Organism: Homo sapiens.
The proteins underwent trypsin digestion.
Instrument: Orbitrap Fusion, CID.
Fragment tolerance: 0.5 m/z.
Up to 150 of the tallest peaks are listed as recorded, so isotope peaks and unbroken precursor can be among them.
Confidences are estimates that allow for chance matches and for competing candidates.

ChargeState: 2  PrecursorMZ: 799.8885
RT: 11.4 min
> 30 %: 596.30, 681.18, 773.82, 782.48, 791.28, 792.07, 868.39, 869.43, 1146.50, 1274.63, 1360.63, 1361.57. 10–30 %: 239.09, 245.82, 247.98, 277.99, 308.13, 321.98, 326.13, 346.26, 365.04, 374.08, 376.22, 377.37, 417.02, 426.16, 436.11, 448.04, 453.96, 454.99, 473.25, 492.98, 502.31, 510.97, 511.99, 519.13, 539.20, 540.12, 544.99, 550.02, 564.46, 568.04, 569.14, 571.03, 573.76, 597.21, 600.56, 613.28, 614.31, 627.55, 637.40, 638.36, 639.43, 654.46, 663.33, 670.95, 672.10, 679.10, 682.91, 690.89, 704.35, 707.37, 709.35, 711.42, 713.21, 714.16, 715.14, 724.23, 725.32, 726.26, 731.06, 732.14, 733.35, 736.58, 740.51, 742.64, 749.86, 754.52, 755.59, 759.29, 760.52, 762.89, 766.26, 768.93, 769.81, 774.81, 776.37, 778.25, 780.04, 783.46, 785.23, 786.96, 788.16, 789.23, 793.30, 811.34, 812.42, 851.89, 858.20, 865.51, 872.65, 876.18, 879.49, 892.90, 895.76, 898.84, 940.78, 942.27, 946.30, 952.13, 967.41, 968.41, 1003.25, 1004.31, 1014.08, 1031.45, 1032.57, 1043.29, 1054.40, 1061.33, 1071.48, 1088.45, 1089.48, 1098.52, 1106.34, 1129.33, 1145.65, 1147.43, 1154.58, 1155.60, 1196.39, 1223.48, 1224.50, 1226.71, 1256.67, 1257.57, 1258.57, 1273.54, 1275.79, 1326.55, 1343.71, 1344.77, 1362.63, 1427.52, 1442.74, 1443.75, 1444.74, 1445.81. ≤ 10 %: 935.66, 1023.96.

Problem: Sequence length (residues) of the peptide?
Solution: 13 amino acid residues.

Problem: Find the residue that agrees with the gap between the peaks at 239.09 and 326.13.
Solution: The observed gap, 87.04, agrees with the residue mass of serine (S), 87.03.

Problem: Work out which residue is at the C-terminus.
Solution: Lysine [K].

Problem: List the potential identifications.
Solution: THSQGGYGSQGYK(+229.16) (confident)

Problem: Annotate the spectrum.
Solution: 239.09 b2; 308.13 b3-H2O; 326.13 b3; 376.22 y1; 426.16 a4; 436.11 b4-H2O; 539.20 y2; 596.30 y3; 681.18 y11²⁺; 707.37 y4-NH3; 713.21 b7-H2O; 791.28 precursor-H2O²⁺; 811.34 y5; 868.39 y6; 1031.45 y7; 1088.45 y8; 1223.48 b12; 1273.54 y10; 1360.63 y11

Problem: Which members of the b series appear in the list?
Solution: b2, b3 and b12.

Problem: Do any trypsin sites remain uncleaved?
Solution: Zero.